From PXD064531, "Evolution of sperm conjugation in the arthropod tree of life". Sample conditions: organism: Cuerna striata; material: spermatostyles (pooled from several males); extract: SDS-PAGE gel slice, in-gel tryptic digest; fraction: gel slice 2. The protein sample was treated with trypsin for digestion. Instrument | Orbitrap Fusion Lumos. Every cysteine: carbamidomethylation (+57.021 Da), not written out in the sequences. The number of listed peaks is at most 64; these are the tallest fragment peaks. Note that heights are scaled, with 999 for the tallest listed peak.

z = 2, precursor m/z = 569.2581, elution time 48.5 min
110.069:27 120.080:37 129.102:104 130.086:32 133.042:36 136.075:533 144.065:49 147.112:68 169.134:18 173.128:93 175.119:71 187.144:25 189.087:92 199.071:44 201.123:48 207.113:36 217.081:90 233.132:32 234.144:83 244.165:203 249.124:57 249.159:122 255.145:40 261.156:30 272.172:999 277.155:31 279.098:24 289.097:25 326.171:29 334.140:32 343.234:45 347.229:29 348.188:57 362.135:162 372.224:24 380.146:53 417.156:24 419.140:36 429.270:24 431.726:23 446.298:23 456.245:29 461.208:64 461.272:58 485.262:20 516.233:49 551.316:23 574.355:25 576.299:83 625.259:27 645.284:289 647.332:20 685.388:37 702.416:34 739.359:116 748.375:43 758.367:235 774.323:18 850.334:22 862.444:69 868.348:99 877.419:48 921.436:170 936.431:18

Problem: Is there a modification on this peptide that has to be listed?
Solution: Modifications to report: none.

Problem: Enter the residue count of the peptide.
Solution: Residue count: 9.

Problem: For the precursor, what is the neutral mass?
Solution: Evaluating 2 × (m/z − 1.00728) gives 1136.502 Da.

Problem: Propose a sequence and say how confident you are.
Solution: DTYIEEDPR, 0.99

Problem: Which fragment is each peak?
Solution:
* 136.075 = imm Y
* 175.119 = y1+
* 189.087 = a2+
* 199.071 = b2-H2O+
* 217.081 = b2+
* 249.159 = int(YI-CO)
* 255.145 = y2-NH3+
* 272.172 = y2+
* 277.155 = int(YI)
* 362.135 = b3-H2O+
* 380.146 = b3+
* 645.284 = y5+
* 758.367 = y6+
* 921.436 = y7+
Looks chimeric with: EFCQQVISK, charge 2, m/z 569.78; its peaks: y1+ 147.112, y2+ 234.144, y3+ 347.229, y4+ 446.298, y5+ 574.355, y6+ 702.416, y7+ 862.444